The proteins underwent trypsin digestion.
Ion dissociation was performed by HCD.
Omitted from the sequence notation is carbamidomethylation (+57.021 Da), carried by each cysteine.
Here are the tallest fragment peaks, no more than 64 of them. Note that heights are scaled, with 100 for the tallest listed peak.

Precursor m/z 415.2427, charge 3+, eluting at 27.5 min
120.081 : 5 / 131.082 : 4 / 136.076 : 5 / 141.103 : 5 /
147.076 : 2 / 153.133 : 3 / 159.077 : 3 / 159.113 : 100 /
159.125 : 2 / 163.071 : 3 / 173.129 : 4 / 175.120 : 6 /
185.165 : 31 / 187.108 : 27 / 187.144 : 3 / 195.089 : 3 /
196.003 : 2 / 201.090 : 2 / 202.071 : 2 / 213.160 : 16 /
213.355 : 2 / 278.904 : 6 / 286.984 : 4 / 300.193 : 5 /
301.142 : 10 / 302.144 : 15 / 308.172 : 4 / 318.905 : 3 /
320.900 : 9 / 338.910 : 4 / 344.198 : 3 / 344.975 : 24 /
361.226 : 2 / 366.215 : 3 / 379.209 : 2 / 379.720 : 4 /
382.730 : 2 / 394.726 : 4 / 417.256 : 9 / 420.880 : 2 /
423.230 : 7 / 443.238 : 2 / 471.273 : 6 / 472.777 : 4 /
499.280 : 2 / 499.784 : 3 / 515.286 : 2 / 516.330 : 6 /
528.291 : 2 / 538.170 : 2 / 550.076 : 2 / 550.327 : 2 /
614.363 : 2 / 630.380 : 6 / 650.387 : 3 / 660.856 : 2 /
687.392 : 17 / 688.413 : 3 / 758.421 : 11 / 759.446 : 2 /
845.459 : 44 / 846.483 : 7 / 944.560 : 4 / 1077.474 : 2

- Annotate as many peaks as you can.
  {"175.120": "y1 +R", "417.256": "y2 +K[GG]", "516.330": "y3 +V", "630.380": "y4 +N", "687.392": "y5 +G", "344.198": "y5^2+", "758.421": "y6 +A", "379.720": "y6^2+", "845.459": "y7 +S", "423.230": "y7^2+", "944.560": "y8 +V", "472.777": "y8^2+", "187.108": "b2 +SV", "300.193": "b3 +L", "614.363": "b7", "159.113": "a2", "131.082": "int(SA-CO)", "159.077": "int(SA)", "185.165": "int(VL-CO)", "213.160": "int(VL)"}

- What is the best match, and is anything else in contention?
  SVLVSAGNVK[GG]R
Chance of being right: 0.99